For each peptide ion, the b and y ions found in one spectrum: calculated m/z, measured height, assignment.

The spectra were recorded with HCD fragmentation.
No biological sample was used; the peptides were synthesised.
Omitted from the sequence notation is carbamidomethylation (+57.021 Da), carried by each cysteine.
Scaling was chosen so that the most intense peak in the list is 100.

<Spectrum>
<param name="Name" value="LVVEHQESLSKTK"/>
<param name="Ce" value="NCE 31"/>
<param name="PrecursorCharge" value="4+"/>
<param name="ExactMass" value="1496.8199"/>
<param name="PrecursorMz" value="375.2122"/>
<m_z>147.113 213.160 232.147 248.160 288.689 332.205 353.193 376.255 417.563 429.230 460.756 462.253 463.287 529.285 576.372 593.807 643.341 663.404 792.446 920.505 1057.564</m_z>
<height>24 24 8 70 5 5 9 21 2 13 3 1 100 86 28 52 47 34 23 29 4</height>
<ion>"y1" "b2" "y4^2+" "y2" "y5^2+" "y6^2+" "y9^3+" "y3" "b11^3+" "y11^3+" "y8^2+" "y12^3+" "y4" "y9^2+" "y5" "y10^2+" "y11^2+" "y6" "y7" "y8" "y9"</ion>
</Spectrum>

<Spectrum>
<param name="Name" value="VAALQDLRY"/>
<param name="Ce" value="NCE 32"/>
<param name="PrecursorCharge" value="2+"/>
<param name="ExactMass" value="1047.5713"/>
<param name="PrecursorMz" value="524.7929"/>
<m_z>171.113 182.081 242.150 338.182 347.680 355.234 404.222 439.740 451.266 566.293 694.352 807.436 878.473 949.510</m_z>
<height>100 6 71 10 5 4 9 6 75 34 65 37 74 36</height>
<ion>"b2" "y1" "b3" "y2" "y5^2+" "b4" "y6^2+" "y7^2+" "y3" "y4" "y5" "y6" "y7" "y8"</ion>
</Spectrum>

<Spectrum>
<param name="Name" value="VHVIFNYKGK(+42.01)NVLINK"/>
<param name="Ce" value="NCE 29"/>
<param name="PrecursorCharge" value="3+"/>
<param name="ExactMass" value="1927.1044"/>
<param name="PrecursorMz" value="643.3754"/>
<m_z>147.113 237.135 261.156 336.203 374.240 449.287 487.324 528.332 596.355 614.846 666.885 700.435 710.398 721.401 740.420 777.943 796.962 834.485 846.496 873.462 915.025 927.562 1055.657 1218.720 1332.763</m_z>
<height>21 100 42 48 12 9 4 8 3 3 11 8 8 12 34 10 57 3 93 12 3 29 8 3 4</height>
<ion>"y1" "b2" "y2" "b3" "y3" "b4" "y4" "y9^2+" "b5" "b10^2+" "y11^2+" "y6" "b6" "b12^2+" "y12^2+" "b13^2+" "y13^2+" "b14^2+" "y14^2+" "b7" "y15^2+" "y8" "y9" "y10" "y11"</ion>
</Spectrum>

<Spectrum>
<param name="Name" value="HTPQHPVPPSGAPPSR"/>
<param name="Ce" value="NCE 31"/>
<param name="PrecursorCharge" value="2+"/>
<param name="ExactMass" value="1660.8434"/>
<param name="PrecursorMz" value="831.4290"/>
<m_z>175.119 239.114 433.230 456.257 464.225 527.294 531.291 584.315 599.820 601.284 663.849 712.376 762.900 768.400 797.405 865.453 964.521 1061.574 1198.633 1206.601 1326.691 1423.744</m_z>
<height>2 19 7 8 6 1 3 2 16 9 2 45 11 4 5 54 5 100 14 2 4 25</height>
<ion>"y1" "b2" "y9^2+" "y4" "b4" "y5" "y11^2+" "y6" "y12^2+" "b5" "y13^2+" "y14^2+" "y15^2+" "y8" "b7" "y9" "y10" "y11" "y12" "b12" "y13" "y14"</ion>
</Spectrum>

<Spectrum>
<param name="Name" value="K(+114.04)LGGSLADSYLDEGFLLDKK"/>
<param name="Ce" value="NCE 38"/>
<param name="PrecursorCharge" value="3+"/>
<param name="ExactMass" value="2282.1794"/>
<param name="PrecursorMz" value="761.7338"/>
<m_z>147.113 275.208 356.229 371.216 382.239 390.235 413.251 428.730 472.246 503.319 532.785 557.304 616.403 670.388 741.425 763.471 807.406 820.493 856.452 907.465 943.484 949.535 964.486 1064.562 1106.548 1177.646 1340.710 1427.742 1542.769 1613.806</m_z>
<height>24 100 34 3 5 69 18 10 11 61 3 31 47 57 25 18 3 60 30 5 43 47 4 84 16 39 12 11 8 6</height>
<ion>"y1" "y2" "b2" "b7^2+" "y6^2+" "y3" "b3" "b8^2+" "b9^2+" "y4" "y9^2+" "b5" "y5" "b6" "b7" "y6" "y14^2+" "y7" "b8" "y16^2+" "b9" "y8" "y18^2+" "y9" "b10" "y10" "y11" "y12" "y13" "y14"</ion>
</Spectrum>

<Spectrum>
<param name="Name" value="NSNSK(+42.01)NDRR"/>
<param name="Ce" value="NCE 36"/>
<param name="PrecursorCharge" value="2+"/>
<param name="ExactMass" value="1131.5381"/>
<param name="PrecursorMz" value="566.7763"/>
<m_z>175.119 202.082 316.125 331.220 403.157 409.217 466.239 509.755 802.333 958.434</m_z>
<height>92 41 7 100 8 12 17 21 4 7</height>
<ion>"y1" "b2" "b3" "y2" "b4" "y6^2+" "y7^2+" "y8^2+" "b7" "b8"</ion>
</Spectrum>

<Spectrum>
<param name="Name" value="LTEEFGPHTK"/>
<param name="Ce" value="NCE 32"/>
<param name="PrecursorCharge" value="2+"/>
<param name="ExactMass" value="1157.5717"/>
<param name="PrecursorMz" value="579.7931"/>
<m_z>147.113 215.139 248.160 343.685 344.182 385.219 408.206 472.727 473.224 482.272 523.251 539.294 686.362 815.405 911.426 944.447 1012.473 1045.495</m_z>
<height>7 43 18 4 7 9 2 6 11 27 27 60 71 58 4 100 2 49</height>
<ion>"y1" "b2" "y2" "y6^2+" "b3" "y3" "y7^2+" "y8^2+" "b4" "y4" "y9^2+" "y5" "y6" "y7" "b8" "y8" "b9" "y9"</ion>
</Spectrum>

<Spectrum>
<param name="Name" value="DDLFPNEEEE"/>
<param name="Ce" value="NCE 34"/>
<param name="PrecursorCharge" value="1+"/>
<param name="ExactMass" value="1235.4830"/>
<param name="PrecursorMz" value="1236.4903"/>
<m_z>148.060 231.061 277.103 344.145 406.146 491.214 535.188 588.266 649.231 746.284 831.352 893.352</m_z>
<height>7 16 9 55 5 5 6 2 5 100 2 9</height>
<ion>"y1" "b2" "y2" "b3" "y3" "b4" "y4" "b5" "y5" "y6" "b7" "y7"</ion>
</Spectrum>

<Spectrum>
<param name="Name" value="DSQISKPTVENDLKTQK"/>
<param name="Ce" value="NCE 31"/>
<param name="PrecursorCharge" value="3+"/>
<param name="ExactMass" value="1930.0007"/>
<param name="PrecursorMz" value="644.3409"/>
<m_z>147.113 203.066 275.171 309.203 330.172 331.125 376.219 444.209 504.314 588.317 617.398 700.891 732.425 744.407 800.949</m_z>
<height>35 28 14 11 60 81 27 21 16 11 31 58 43 100 69</height>
<ion>"y1" "b2" "y2" "y5^2+" "b6^2+" "b3" "y3" "b4" "y4" "y10^2+" "y5" "y12^2+" "y6" "y13^2+" "y14^2+"</ion>
</Spectrum>

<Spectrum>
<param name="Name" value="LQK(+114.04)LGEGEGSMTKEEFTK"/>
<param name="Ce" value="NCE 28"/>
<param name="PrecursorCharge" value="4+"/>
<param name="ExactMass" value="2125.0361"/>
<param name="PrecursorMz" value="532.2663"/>
<m_z>147.113 242.150 242.648 248.160 299.190 391.208 392.222 395.229 420.732 441.732 448.543 484.288 507.252 513.764 524.271 548.259 550.768 579.279 597.372 628.972 643.800 653.314 654.393 660.651 671.658 672.311 736.832 765.343 781.409 783.436 821.885 840.457 882.457 1013.497 1100.529 1157.551</m_z>
<height>7 20 6 6 3 2 6 4 1 6 2 14 6 7 7 1 6 61 5 37 15 12 3 2 17 100 18 61 6 3 11 2 8 4 1 3</height>
<ion>"y1" "b2" "b3^2+" "y2" "b4^2+" "y6^2+" "b6^2+" "y3" "b7^2+" "y7^2+" "y12^3+" "b3" "y8^2+" "b9^2+" "y4" "y15^3+" "y9^2+" "y10^2+" "b4" "y16^3+" "y11^2+" "y5" "b5" "b17^3+" "y17^3+" "y12^2+" "y13^2+" "y14^2+" "y6" "b6" "y15^2+" "b7" "y7" "y8" "y9" "y10"</ion>
</Spectrum>

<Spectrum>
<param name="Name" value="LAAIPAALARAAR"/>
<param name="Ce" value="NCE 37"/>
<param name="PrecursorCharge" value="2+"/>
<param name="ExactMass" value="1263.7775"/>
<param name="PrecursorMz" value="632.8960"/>
<m_z>175.119 185.128 256.166 317.193 369.250 448.775 473.294 505.317 540.835 544.331 576.354 657.415 728.453 799.490 896.542 1009.627 1019.636 1080.664 1090.673</m_z>
<height>20 62 100 2 2 72 1 10 7 2 7 2 3 5 72 2 1 2 4</height>
<ion>"y1" "b2" "b3" "y3" "b4" "y9^2+" "y4" "y10^2+" "y11^2+" "y5" "y12^2+" "y6" "y7" "y8" "y9" "y10" "b11" "y11" "b12"</ion>
</Spectrum>

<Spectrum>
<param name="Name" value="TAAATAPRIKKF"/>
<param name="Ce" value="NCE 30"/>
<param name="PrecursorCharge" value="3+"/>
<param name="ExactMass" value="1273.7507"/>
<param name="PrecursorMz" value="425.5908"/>
<m_z>166.086 173.092 244.129 294.181 394.761 422.276 430.279 480.803 516.322 551.840 587.359 788.514 859.551 960.599 1031.636</m_z>
<height>3 50 10 14 6 2 12 34 65 100 6 19 12 10 5</height>
<ion>"y1" "b2" "b3" "y2" "y6^2+" "y3" "y7^2+" "y8^2+" "y9^2+" "y10^2+" "y11^2+" "y6" "y7" "y8" "y9"</ion>
</Spectrum>

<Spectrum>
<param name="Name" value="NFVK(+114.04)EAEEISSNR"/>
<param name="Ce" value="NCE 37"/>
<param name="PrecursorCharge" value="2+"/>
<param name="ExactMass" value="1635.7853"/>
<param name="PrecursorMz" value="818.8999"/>
<m_z>175.119 262.119 289.162 361.187 376.194 463.226 576.310 603.325 638.810 688.344 705.353 834.395 905.432 1034.475 1261.606 1276.613 1375.681</m_z>
<height>15 51 6 28 10 39 32 2 5 3 35 35 91 100 2 68 21</height>
<ion>"y1" "b2" "y2" "b3" "y3" "y4" "y5" "b4" "y10^2+" "y11^2+" "y6" "y7" "y8" "y9" "b10" "y10" "y11"</ion>
</Spectrum>

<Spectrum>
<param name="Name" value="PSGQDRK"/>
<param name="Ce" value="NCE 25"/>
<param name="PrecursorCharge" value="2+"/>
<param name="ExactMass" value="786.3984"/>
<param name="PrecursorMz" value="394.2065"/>
<m_z>147.113 185.092 242.114 302.164 303.214 321.154 345.680 418.241 485.199 546.299 603.321 641.300 690.353</m_z>
<height>9 17 1 6 13 4 13 2 9 4 49 1 100</height>
<ion>"y1" "b2" "b3" "y5^2+" "y2" "b6^2+" "y6^2+" "y3" "b5" "y4" "y5" "b6" "y6"</ion>
</Spectrum>